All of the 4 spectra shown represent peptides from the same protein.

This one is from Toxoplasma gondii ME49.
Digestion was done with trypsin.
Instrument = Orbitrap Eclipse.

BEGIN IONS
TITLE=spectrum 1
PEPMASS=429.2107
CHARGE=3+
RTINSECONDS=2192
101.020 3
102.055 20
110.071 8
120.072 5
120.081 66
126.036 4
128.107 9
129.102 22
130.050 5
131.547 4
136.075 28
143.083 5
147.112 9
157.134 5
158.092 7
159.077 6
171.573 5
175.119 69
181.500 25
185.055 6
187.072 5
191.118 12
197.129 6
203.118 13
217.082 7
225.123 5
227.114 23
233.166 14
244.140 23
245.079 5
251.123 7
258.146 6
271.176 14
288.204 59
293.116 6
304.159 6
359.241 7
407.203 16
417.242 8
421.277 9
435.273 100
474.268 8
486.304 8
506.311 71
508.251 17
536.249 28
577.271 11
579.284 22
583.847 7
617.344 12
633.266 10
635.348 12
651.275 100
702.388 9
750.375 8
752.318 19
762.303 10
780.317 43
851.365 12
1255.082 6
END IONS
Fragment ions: {"y1 +R": 175.119, "y2 +L": 288.204, "y3 +F": 435.273, "y4 +A": 506.311, "y5 +E": 635.348, "y6 +D": 750.375, "b2 +SR": 244.140, "b3 +Y": 407.203, "b4 +E": 536.249, "b5 +D": 651.275, "b6 +E": 780.317, "b7 +A": 851.365, "y1-NH3": 158.092, "y2-NH3": 271.176, "y5-H2O": 617.344, "b2-NH3": 227.114, "b5-H2O": 633.266, "b6-H2O": 762.303, "a4": 508.251, "a6": 752.318, "int. ED-CO": 217.082, "int. ED": 245.079, "int. YE": 293.116, "E immonium": 102.055, "F immonium": 120.081, "Y immonium": 136.075}
Candidates, best first:
  SRYEDEAFLR (firm)

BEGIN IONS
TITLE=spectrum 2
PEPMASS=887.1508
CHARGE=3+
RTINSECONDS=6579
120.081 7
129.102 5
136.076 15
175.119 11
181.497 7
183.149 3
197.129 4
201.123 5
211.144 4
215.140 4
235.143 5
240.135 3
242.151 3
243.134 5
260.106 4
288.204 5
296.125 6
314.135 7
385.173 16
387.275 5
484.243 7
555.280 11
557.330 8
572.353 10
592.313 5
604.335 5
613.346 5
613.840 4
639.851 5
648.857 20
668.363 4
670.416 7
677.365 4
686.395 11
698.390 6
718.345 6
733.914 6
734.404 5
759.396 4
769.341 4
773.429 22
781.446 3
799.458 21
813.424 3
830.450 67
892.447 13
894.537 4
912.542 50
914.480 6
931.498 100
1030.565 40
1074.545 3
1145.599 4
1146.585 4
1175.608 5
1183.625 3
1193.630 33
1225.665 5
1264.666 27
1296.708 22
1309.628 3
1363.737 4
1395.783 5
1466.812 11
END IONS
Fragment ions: {"y1 +R": 175.119, "y2 +L": 288.204, "y3 +V": 387.275, "y5 +GQ": 572.353, "y6 +N": 686.395, "y7 +S": 773.429, "y8 +G": 830.450, "y9 +T": 931.498, "y10 +V": 1030.565, "y11 +Y": 1193.630, "y12 +A": 1264.666, "y13 +V": 1363.737, "b5": 557.330, "b6 +L": 670.416, "b7 +E": 799.458, "b8 +I": 912.542, "b11 +PSE": 1225.665, "b12 +A": 1296.708, "b12^2+": 648.857, "b13 +V": 1395.783, "b13^2+": 698.390, "b14 +A": 1466.812, "b14^2+": 733.914, "y8-NH3": 813.424, "y9-NH3": 914.480, "b7-H2O": 781.446, "b8-H2O": 894.537, "b11-H2O^2+": 604.335, "b12-H2O^2+": 639.851, "int. IP-CO": 183.149, "int. LT-H2O": 197.129, "int. TV": 201.123, "int. IP": 211.144, "int. LT": 215.140, "int. AVA": 242.151, "int. LE": 243.134, "int. PSE-H2O": 296.125, "int. PSE": 314.135, "int. PSEA": 385.173, "int. PSEAV": 484.243, "int. PSEAVA": 555.280, "Y immonium": 136.076}
Candidates, best first:
  KDLTVLEIPSEAVAYVTGSNGQVLR (firm)

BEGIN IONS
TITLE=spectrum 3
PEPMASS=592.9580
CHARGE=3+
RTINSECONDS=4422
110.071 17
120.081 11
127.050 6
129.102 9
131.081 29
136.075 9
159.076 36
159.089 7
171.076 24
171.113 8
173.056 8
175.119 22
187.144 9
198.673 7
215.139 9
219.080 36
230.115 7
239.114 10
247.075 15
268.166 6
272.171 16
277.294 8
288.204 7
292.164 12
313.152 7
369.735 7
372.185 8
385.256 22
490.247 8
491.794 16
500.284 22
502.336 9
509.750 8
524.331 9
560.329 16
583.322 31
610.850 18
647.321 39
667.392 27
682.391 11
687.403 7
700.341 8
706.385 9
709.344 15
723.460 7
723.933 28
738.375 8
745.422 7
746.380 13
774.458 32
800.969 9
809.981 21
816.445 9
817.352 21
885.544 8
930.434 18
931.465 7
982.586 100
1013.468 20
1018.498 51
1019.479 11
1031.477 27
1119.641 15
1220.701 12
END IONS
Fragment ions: {"y1 +R": 175.119, "y2 +P": 272.171, "y3 +I": 385.256, "y4 +D": 500.284, "y5 +M(ox)": 647.321, "y6 +V": 746.380, "y12^2+": 738.375, "b2 +DG": 173.056, "b7": 817.352, "b8 +L": 930.434, "b9 +T": 1031.477, "y5-CH4SO": 583.322, "y6-CH4SO": 682.391, "y12-CH4SO^2+": 706.385, "b9-H2O": 1013.468, "F immonium": 120.081}
Candidates, best first:
  DGEFRPDLTVM(ox)DIPR (firm)

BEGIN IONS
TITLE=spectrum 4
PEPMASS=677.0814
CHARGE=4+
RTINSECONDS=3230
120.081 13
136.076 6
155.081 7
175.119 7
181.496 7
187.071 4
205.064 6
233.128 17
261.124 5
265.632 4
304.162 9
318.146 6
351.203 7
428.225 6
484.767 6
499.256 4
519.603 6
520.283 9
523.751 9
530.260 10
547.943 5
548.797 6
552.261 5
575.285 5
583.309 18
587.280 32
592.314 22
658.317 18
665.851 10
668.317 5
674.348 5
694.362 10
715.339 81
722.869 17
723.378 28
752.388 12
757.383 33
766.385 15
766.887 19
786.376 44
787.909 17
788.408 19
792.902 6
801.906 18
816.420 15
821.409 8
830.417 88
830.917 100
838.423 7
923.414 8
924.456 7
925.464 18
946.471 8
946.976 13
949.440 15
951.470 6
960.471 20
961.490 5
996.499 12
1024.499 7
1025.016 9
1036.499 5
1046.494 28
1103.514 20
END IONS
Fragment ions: {"y1 +R": 175.119, "y2 +E": 304.162, "y4 +PE": 530.260, "y4^2+": 265.632, "y5 +G": 587.280, "y6 +A": 658.317, "y7 +G": 715.339, "y8 +A": 786.376, "y9 +Y": 949.440, "y10 +P": 1046.494, "y10^2+": 523.751, "y11 +G": 1103.514, "y11^2+": 552.261, "b8^2+": 428.225, "b9^2+ +L": 484.767, "b10^2+ +A": 520.283, "b11^2+ +G": 548.797, "b12^2+ +S": 592.314, "b13^2+ +F": 665.851, "b14^2+ +G": 694.362, "b15^2+ +G": 722.869, "b16^2+ +S": 766.385, "b17^2+ +A": 801.906, "b18^2+ +G": 830.417, "b20^2+ +PY": 960.471, "b22^2+ +AG": 1024.499, "b6-NH3": 668.317, "b8-NH3": 838.423, "b12-H2O^2+": 583.309, "b16-H2O^2+": 757.383, "b17-H2O^2+": 792.902, "b18-H2O^2+": 821.409, "b20-H2O^2+": 951.470, "int. GP": 155.081, "int. GE": 187.071, "int. PY-CO": 233.128, "int. PY": 261.124, "int. GPY": 318.146, "F immonium": 120.081, "Y immonium": 136.076, "b16^2+ M+1": 766.887, "b18^2+ M+1": 830.917}
Candidates, best first:
  RRGEEGAVLAGSFGGSAGPYAGAGPEER (firm)

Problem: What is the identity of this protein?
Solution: K Homology domain-containing protein (TGME49_209210, S8FEY2).

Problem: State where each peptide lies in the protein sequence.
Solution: KDLTVLEIPSEAVAYVTGSNGQVLR (280-304), DGEFRPDLTVMDIPR (633-647), SRYEDEAFLR (1134-1143), RRGEEGAVLAGSFGGSAGPYAGAGPEER (1335-1362).

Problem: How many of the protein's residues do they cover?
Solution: 5% coverage, from 78 of 1484 residues.